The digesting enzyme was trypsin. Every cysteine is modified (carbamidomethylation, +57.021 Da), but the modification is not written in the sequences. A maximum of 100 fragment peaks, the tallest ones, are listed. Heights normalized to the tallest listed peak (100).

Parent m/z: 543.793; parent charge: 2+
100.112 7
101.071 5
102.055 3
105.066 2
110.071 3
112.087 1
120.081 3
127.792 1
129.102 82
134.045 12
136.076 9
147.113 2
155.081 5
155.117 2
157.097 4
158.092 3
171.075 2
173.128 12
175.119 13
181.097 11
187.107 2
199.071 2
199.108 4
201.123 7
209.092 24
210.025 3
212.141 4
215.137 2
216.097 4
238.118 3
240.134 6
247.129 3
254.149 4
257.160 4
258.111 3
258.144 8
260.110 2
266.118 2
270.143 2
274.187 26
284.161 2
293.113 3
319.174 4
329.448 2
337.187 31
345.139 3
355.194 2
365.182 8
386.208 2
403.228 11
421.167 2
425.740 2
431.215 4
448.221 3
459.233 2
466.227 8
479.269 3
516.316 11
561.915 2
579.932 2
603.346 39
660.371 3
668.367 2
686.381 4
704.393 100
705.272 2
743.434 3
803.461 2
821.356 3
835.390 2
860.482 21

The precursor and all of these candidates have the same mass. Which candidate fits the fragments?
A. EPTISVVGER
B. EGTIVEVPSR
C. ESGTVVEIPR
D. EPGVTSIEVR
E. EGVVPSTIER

Selected: D, EPGVTSIEVR. Compare the matched b and y ions: 3 for A, 3 for B, 2 for C, 9 for D and 2 for E.

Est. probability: 99%
Assigned peaks: a1 = 102.06; immonium R-17 = 112.09; int. GV-28 = 129.10; int. PG = 155.08; int. GV = 157.10; y1-17 = 158.09; int. VT-28 = 173.13; y1 = 175.12; a2 = 199.11; int. VT = 201.12; b2-18 = 209.09; int. GVT-18 = 240.13; int. PGV = 254.15; y2-17 = 257.16; int. GVT = 258.14; b3-18 = 266.12; y2 = 274.19; int. PGVT = 355.19; b4-18 = 365.18; y3-17 = 386.21; y3 = 403.23; int. TSIE = 431.22; b5-18 = 466.23; y9^2+ = 479.27; y4 = 516.32; y5 = 603.35; y6-18 = 686.38; y6 = 704.39; y7 = 803.46; y8 = 860.48